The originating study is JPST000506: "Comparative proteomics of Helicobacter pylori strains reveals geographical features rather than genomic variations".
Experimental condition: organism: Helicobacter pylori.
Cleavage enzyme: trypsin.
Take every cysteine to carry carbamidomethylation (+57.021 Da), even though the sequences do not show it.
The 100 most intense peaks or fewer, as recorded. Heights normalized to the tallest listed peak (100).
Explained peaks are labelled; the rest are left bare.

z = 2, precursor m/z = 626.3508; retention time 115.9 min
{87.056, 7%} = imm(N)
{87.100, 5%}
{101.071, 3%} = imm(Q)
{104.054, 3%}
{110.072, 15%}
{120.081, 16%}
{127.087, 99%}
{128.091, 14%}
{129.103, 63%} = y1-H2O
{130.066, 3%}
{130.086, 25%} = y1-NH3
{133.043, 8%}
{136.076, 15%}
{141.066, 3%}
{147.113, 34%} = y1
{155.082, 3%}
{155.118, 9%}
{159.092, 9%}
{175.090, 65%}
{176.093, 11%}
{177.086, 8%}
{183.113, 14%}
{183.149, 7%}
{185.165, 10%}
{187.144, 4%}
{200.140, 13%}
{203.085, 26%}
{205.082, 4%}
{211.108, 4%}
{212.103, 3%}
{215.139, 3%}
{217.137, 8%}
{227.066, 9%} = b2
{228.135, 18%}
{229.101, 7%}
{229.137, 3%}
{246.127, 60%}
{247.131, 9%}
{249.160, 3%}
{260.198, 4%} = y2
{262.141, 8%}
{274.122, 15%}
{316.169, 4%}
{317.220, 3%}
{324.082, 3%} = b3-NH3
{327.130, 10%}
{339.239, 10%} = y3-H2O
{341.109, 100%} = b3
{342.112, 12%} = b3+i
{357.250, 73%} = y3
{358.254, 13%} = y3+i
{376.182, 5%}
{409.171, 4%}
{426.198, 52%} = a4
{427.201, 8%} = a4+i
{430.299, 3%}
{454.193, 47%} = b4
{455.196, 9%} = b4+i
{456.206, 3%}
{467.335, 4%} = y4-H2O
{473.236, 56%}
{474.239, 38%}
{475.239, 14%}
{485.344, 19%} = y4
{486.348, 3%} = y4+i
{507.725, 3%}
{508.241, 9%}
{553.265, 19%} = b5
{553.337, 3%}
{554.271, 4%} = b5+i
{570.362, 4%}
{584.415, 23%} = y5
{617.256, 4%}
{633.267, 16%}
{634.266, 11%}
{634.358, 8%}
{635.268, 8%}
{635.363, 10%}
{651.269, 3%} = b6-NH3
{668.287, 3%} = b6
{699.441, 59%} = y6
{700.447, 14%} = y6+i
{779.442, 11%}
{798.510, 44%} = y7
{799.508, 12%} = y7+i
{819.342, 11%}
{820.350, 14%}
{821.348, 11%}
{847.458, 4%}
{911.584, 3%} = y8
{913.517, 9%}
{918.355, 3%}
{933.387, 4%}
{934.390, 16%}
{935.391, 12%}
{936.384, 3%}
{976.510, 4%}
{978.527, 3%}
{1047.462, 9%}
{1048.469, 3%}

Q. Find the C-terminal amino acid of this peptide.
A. Lysine, K.

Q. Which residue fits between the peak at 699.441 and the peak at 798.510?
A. Observed difference: 99.069. Matching residue: valine (V). Residue mass: 99.068.

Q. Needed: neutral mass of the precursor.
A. 1250.687 Da, which is the difference m/z − 1.00728 multiplied by 2.

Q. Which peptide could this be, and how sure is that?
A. (-17.03)-QDNLVDVKPLK
P(correct): 99%
Likely interfering peptide: AMLNWCPNDK/2 at m/z 624.78, with b2 203.09, y2 262.14, b3 316.17, y3 376.18, y4 473.24, y5 633.27, y6 819.34, y7 933.39